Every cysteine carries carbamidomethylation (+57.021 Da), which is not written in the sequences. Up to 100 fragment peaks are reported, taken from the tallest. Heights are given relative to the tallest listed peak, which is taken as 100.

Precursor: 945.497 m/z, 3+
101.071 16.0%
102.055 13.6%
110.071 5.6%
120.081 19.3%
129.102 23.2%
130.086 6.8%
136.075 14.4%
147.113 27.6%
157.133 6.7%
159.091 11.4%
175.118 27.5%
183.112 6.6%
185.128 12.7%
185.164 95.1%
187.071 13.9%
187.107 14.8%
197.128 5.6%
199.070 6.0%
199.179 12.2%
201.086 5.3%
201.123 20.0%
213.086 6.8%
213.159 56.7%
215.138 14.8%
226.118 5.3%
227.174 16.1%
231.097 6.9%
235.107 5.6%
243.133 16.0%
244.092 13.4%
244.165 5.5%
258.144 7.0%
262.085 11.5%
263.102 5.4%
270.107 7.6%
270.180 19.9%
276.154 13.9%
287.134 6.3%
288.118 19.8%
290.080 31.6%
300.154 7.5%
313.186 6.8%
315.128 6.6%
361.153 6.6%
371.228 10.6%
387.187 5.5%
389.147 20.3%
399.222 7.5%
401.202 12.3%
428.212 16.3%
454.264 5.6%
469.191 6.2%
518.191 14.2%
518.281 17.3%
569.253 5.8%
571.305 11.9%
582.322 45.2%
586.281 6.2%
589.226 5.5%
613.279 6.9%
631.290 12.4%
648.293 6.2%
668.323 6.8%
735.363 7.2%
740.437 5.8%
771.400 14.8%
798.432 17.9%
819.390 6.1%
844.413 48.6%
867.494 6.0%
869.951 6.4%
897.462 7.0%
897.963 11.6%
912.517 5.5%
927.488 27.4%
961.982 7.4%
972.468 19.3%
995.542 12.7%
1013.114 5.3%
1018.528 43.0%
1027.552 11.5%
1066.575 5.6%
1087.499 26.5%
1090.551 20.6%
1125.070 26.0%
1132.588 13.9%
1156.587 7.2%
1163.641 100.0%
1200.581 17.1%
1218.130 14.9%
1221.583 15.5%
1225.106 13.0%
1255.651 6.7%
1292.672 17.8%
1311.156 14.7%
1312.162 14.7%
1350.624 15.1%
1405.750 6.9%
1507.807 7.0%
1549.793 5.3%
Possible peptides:
#1 VLGETANILETGETLEPAGAHLVLEEK at M+1 - 0.90
Explained intensity: 47%
Bond coverage: 16 of 26
Observed mass: 2833.469 Da (M+1 peak)
Peaks accounted for: y1 147.113; y2 276.154; y4 518.281; y7 867.494; y9 995.542; y10 1066.575; y11 1163.641; y11²⁺ 582.322; y12 1292.672; y13 1405.750; y17²⁺ 897.462; y18²⁺ 961.982; y19²⁺ 1018.528; y23²⁺ 1218.130; y25²⁺ 1311.156; b2 213.159; b3 270.180; b4 399.222; b6 571.305; b8 798.432; y1-H2O 129.102; y1-NH3 130.086; y2-H2O 258.144; y3-H2O 387.187; b7-NH3 668.323; a2 185.164; a4 371.228; int PAG 226.118; int GET-H2O 270.107; int TAN 287.134; int GET 288.118; int LGE 300.154; int LGET 401.202; imm E 102.055; imm H 110.071; y17²⁺ isotope 897.963

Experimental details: This one is from Homo sapiens. Conditions of this sample: method: strong cation exchange fractionation; extract: strong cation exchange peptide fraction; fraction: SCX fraction 4. The proteins were cleaved with trypsin. Precursor fragmentation: HCD.